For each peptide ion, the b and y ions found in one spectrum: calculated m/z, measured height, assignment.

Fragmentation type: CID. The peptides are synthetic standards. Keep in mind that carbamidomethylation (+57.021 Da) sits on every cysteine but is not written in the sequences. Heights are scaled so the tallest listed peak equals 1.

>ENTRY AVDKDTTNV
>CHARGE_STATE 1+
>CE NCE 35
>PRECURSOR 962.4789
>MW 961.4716
peak_mz   RA        Annotation
=============================
286.140   0.01      b(3)
333.177   0.01      y(3)
414.235   0.19      b(4)
434.225   0.02      y(4)
529.262   0.72      b(5)
549.251   0.02      y(5)
630.309   0.60      b(6)
677.346   0.45      y(6)
731.357   0.96      b(7)
792.373   1.00      y(7)
845.400   0.78      b(8)
891.442   0.09      y(8)
END

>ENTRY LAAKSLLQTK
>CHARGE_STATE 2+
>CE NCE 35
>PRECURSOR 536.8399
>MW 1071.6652
peak_mz   RA        Annotation
=============================
185.128   0.11      b(2)
248.160   0.12      y(2)
256.166   0.06      b(3)
292.692   0.01      b(6)^2+
345.213   0.01      y(6)^2+
349.234   0.01      b(7)^2+
376.219   0.08      y(3)
384.261   0.07      b(4)
409.261   0.12      y(7)^2+
413.263   0.02      b(8)^2+
444.779   0.86      y(8)^2+
463.787   0.19      b(9)^2+
471.293   0.12      b(5)
480.298   0.62      y(9)^2+
489.303   0.18      y(4)
584.377   0.11      b(6)
602.387   0.19      y(5)
689.419   1.00      y(6)
697.461   0.15      b(7)
817.514   0.20      y(7)
825.519   0.19      b(8)
888.551   0.26      y(8)
926.567   0.29      b(9)
959.588   0.05      y(9)
END

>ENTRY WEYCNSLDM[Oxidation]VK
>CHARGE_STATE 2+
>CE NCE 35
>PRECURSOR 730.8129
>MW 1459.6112
peak_mz   RA        Annotation
=============================
246.181   0.03      y(2)
311.167   0.01      y(5)^2+
316.129   0.29      b(2)
393.217   0.10      y(3)
479.193   0.11      b(3)
491.720   0.02      y(8)^2+
508.244   0.25      y(4)
573.252   0.25      y(9)^2+
621.328   0.14      y(5)
637.773   0.01      y(10)^2+
639.223   0.07      b(4)
708.360   0.26      y(6)
753.266   0.03      b(5)
822.403   0.32      y(7)
840.298   0.03      b(6)
953.382   0.04      b(7)
982.433   0.43      y(8)
1068.409  0.07      b(8)
1145.497  1.00      y(9)
1215.445  0.03      b(9)
1274.539  0.07      y(10)
1314.513  0.06      b(10)
END